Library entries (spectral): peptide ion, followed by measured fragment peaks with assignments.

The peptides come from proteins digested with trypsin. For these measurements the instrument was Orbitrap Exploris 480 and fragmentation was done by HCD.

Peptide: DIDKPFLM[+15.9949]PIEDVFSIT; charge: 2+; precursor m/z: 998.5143
1431.692 = 13 (b12 13C)
1430.701 = 13 (b12)
1316.645 = 12
1187.636 = 13
1186.605 = 12 (b10)
1159.564 = 9
1103.366 = 41
1085.366 = 15
981.533 = 18
978.477 = 14
977.498 = 33
976.482 = 52 (b8)
933.479 = 12
932.497 = 70
912.487 = 16 (b8-CH4SO)
829.452 = 12 (b7)
817.389 = 25
789.398 = 11
771.342 = 100
716.356 = 17 (b6)
715.847 = 16 (b12(2+))
704.306 = 14
701.340 = 12
671.165 = 21
666.394 = 11
658.328 = 9 (b11(2+))
599.181 = 40
590.266 = 63
579.810 = 9
562.271 = 21
554.282 = 14 (PIEDV internal)
528.323 = 18
527.325 = 14
526.284 = 13
505.249 = 11 (PFLM[+15.9949] internal)
477.181 = 84
455.213 = 61 (b4-NH3)
427.656 = 9
353.184 = 12
348.188 = 8
348.137 = 27
345.140 = 11
344.148 = 14 (b3)
340.188 = 17 (PIE internal)
325.187 = 13
309.705 = 7
278.578 = 8
245.129 = 19
244.131 = 17
233.150 = 14 (y2)
230.115 = 21
229.156 = 19
229.119 = 11 (b2)
228.135 = 9
217.134 = 10
201.124 = 22 (a2)
183.149 = 18
173.129 = 17
129.102 = 23
120.081 = 25 (Imm-F)
102.825 = 8
Assignment confidence: 90%

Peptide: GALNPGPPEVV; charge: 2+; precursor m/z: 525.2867
935.523 = 5
932.486 = 26 (b10)
918.466 = 6
915.464 = 13 (b10-NH3)
914.482 = 5 (b10-H2O)
833.416 = 60 (b9)
818.456 = 5
817.312 = 17
816.392 = 27 (b9-NH3)
788.397 = 11
778.411 = 7
746.318 = 4
745.325 = 8
719.393 = 9
718.901 = 5
717.327 = 5
705.359 = 8
705.224 = 5
704.232 = 36
694.378 = 99 (y7)
694.227 = 5
687.353 = 5 (b8-NH3)
679.345 = 6
676.367 = 7 (y7-H2O)
659.354 = 7
657.366 = 5
656.882 = 6
632.238 = 30
607.318 = 6 (b7)
604.238 = 12
597.323 = 8 (y6)
592.274 = 8
591.149 = 37
590.298 = 10 (b7-NH3)
577.301 = 42 (PGPPEV internal)
575.352 = 11
560.283 = 16
559.303 = 8
549.299 = 10
540.304 = 100 (y5)
519.155 = 27
510.804 = 31
510.268 = 19 (b6)
493.240 = 20 (b6-NH3)
491.153 = 12
488.319 = 4
480.244 = 18
478.230 = 94 (PGPPE internal)
468.258 = 35
460.220 = 8
454.255 = 5
450.236 = 13
443.251 = 8 (y4)
438.250 = 5
432.225 = 8
423.226 = 20 (PPEV internal)
406.069 = 8
397.226 = 34
395.229 = 5
392.194 = 14
381.179 = 8 (GPPE internal)
356.193 = 29 (b4)
349.191 = 5
334.678 = 5
324.156 = 34 (PPE internal)
315.182 = 48
311.172 = 19
298.155 = 23
283.141 = 6
279.136 = 85
252.136 = 8 (PGP internal)
243.135 = 9
243.108 = 6
242.150 = 36 (b3)
233.150 = 8
229.118 = 5
228.134 = 48
227.103 = 7
219.151 = 7
217.155 = 42 (y2)
211.145 = 24
200.140 = 7
198.088 = 6
197.129 = 14
186.087 = 12
183.149 = 6
183.112 = 5
181.062 = 8
169.098 = 4
169.061 = 10
159.092 = 13
155.082 = 15
132.102 = 11
129.103 = 11
129.066 = 11 (b2)
120.081 = 13
120.066 = 25
118.086 = 72 (y1)
102.055 = 17 (Imm-E)
101.071 = 10 (a2)
Assignment confidence: 99%

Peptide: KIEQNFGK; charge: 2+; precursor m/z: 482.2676
845.415 = 4
837.428 = 3
835.625 = 3
835.431 = 44 (y7)
828.437 = 2
817.416 = 5 (b7)
799.419 = 3 (b7-H2O)
761.312 = 4
760.396 = 3 (b6)
722.347 = 51 (y6)
720.325 = 3
714.411 = 6
705.330 = 5 (y6-NH3)
704.336 = 9 (y6-H2O)
693.276 = 100
687.292 = 2
660.293 = 5
628.324 = 70
614.318 = 5
613.328 = 5 (b5)
596.315 = 4 (b5-NH3)
596.208 = 10
593.308 = 8 (y5)
576.274 = 7 (y5-NH3)
575.297 = 4
568.312 = 2
531.275 = 7
503.243 = 3
501.202 = 2
485.233 = 2 (IEQN internal)
473.754 = 26 (precursor-NH3(2+))
466.244 = 3
465.250 = 14 (y4)
460.148 = 2
455.877 = 2
455.227 = 5
454.340 = 14
450.182 = 3
416.166 = 2
415.671 = 4
405.226 = 2
389.209 = 4
384.187 = 13
372.154 = 4 (EQN internal)
371.233 = 2 (b3)
370.171 = 2
369.203 = 5
368.200 = 4
361.162 = 2
354.141 = 5 (EQN-H2O internal)
352.159 = 8
351.205 = 8 (y3)
347.141 = 19
314.666 = 4
312.183 = 5
311.179 = 4
310.176 = 3
280.177 = 2
272.171 = 2
272.040 = 36
267.110 = 5
258.109 = 2
255.146 = 3
253.092 = 2
252.110 = 4
249.127 = 2
249.097 = 2
244.131 = 3
244.045 = 12
242.188 = 3 (b2)
239.061 = 8
237.135 = 28
235.093 = 6
225.162 = 3 (b2-NH3)
224.176 = 3 (b2-H2O)
221.129 = 2
220.109 = 6
217.083 = 2
214.191 = 2 (a2)
209.140 = 5
207.113 = 2
207.088 = 72
204.135 = 13 (y2)
197.165 = 12
191.069 = 24
186.124 = 5 (y2-H2O)
179.093 = 14
175.120 = 5
175.070 = 3
166.061 = 12
156.078 = 5
147.113 = 18 (y1)
137.080 = 4
136.076 = 4
130.086 = 10 (y1-NH3)
129.102 = 74 (y1-H2O)
120.081 = 11 (Imm-F)
110.071 = 11
102.055 = 2 (Imm-E)
101.107 = 6 (a1)
Assignment confidence: 99%

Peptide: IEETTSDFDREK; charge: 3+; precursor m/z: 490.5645
1098.509 = 13 (y9)
997.459 = 18 (y8)
980.466 = 3
896.420 = 28 (y7)
851.422 = 3
809.388 = 12 (y6)
784.177 = 4
752.373 = 16
751.373 = 8
694.352 = 17 (y5)
678.801 = 39 (y11(2+))
669.795 = 33 (y11-H2O(2+))
661.294 = 7 (b6)
660.794 = 5
614.278 = 33 (y10(2+))
605.272 = 31 (y10-H2O(2+))
596.268 = 7
549.759 = 22 (y9(2+))
547.284 = 7 (y4)
499.231 = 12 (y8(2+))
482.263 = 4
481.754 = 6
473.261 = 38
472.277 = 32
455.246 = 10
448.711 = 7 (y7(2+))
445.264 = 11
444.278 = 8
432.259 = 9 (y3)
425.166 = 4
391.218 = 27
390.216 = 6
378.858 = 4
376.687 = 11
373.206 = 58
372.202 = 12
356.180 = 57
355.174 = 15
347.677 = 4 (y5(2+))
342.132 = 3
328.183 = 9
327.181 = 4
315.192 = 3
314.136 = 4
304.206 = 42
303.203 = 32
262.609 = 3
259.186 = 4
259.092 = 6
252.109 = 6
246.181 = 60
245.111 = 7
243.133 = 19 (b2)
241.083 = 7
231.098 = 8
230.632 = 3
229.154 = 15
227.081 = 6
215.139 = 29 (a2)
213.088 = 4
205.097 = 4
203.103 = 8
200.140 = 5
195.077 = 5
194.700 = 3
188.071 = 6
186.124 = 27
185.745 = 3
185.092 = 6
173.090 = 3
168.681 = 4
159.092 = 14
159.077 = 5
147.113 = 9 (y1)
141.129 = 4
130.087 = 3 (y1-NH3)
129.102 = 100 (y1-H2O)
129.090 = 4
122.211 = 3
113.107 = 4
109.092 = 4
106.694 = 3
103.803 = 3
102.055 = 7 (Imm-E)
Assignment confidence: 99%